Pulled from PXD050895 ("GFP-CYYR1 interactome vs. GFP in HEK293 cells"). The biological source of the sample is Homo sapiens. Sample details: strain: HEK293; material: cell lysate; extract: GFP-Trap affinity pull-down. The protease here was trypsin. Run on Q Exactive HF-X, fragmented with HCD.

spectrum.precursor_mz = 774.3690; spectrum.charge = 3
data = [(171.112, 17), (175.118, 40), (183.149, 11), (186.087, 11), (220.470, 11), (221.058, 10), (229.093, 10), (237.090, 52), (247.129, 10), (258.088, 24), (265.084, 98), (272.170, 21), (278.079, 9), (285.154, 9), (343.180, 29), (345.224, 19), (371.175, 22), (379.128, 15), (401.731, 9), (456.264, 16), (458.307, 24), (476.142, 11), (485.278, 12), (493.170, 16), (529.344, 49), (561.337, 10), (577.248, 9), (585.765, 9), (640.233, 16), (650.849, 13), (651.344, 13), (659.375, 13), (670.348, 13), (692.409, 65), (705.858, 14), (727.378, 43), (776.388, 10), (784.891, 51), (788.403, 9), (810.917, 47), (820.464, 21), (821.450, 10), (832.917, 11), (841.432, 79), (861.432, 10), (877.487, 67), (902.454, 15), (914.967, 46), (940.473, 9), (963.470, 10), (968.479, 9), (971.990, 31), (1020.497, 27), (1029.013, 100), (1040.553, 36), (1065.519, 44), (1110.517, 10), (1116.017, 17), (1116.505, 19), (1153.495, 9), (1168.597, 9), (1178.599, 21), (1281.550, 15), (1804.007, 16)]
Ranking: {"TM[Dioxidation]NNFLDREQYGQYALAVR": 0.90}
Mass error: -2.3 ppm
Bond coverage: 16 of 18
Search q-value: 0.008
Source protein: Desmoglein-1 (DSG1, Q02413)
Taxon: Homo sapiens
Precursor neutral mass: 2320.085 Da
Order not fixed by the main ion series: R8-E9, A17-V18
Interpreted peaks: 171.11 [AV internal] | 175.12 [y1] | 186.09 [GQ internal] | 229.09 [NN internal] | 237.09 [a2] | 265.08 [b2] | 278.08 [M[Dioxidation]N internal] | 345.22 [y3] | 379.13 [b3] | 458.31 [y4] | 476.14 [b4-NH3] | 493.17 [b4] | 529.34 [y5] | 577.25 [b9(2+)] | 640.23 [b5] | 692.41 [y6] | 727.38 [y12(2+)] | 784.89 [y13(2+)] | 820.46 [y7] | 832.92 [y14-NH3(2+)] | 841.43 [y14(2+)] | 877.49 [y8] | 914.97 [y15(2+)] | 963.47 [y16-NH3(2+)] | 971.99 [y16(2+)] | 1020.50 [y17-NH3(2+)] | 1029.01 [y17(2+)] | 1040.55 [y9] | 1110.52 [y18(2+)] | 1153.50 [b9] | 1168.60 [y10] | 1281.55 [b10]